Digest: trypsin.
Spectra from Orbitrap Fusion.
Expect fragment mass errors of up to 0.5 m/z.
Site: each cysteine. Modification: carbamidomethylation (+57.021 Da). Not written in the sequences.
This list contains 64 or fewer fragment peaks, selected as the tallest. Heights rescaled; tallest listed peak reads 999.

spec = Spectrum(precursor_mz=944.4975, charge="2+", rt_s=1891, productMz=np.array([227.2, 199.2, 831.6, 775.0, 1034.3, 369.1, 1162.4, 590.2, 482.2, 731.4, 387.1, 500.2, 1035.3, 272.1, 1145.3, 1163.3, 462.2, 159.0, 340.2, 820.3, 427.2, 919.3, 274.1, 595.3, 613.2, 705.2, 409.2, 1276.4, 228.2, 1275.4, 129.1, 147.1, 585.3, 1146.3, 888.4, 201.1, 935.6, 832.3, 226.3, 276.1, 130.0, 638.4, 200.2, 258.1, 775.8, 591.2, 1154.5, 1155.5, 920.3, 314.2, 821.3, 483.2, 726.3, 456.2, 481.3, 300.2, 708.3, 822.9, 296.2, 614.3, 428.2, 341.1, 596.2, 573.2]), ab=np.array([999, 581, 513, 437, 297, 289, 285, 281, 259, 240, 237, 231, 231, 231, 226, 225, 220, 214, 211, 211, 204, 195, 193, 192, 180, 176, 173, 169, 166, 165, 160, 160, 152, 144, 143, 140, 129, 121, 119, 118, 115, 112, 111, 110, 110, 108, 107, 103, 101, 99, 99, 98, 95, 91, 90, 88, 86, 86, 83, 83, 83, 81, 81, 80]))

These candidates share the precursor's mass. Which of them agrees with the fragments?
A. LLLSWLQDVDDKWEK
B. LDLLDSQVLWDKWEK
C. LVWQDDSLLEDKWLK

The answer is A. Match counts for b and y ions: 20 for A, 6 for B and 2 for C.

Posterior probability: 99%
Marked peaks:
129.1,y1-H2O
147.1,y1
159.0,immonium W
199.2,a2
227.2,b2
258.1,y2-H2O
276.1,y2
340.2,b3
409.2,b4-H2O
427.2,b4
428.2,b4 isotope
462.2,y3
585.3,a5
590.2,y4
591.2,y4 isotope
595.3,b5-H2O
596.2,b5-H2O isotope
613.2,b5
614.3,b5 isotope
638.4,y10++
705.2,y5
708.3,b6-H2O
726.3,b6
731.4,y11++
775.0,y12++
820.3,y6
821.3,y6 isotope
831.6,y13++
919.3,y7
920.3,y7 isotope
935.6,p-H2O++
1034.3,y8
1035.3,y8 isotope
1162.4,y9
1163.3,y9 isotope
1275.4,y10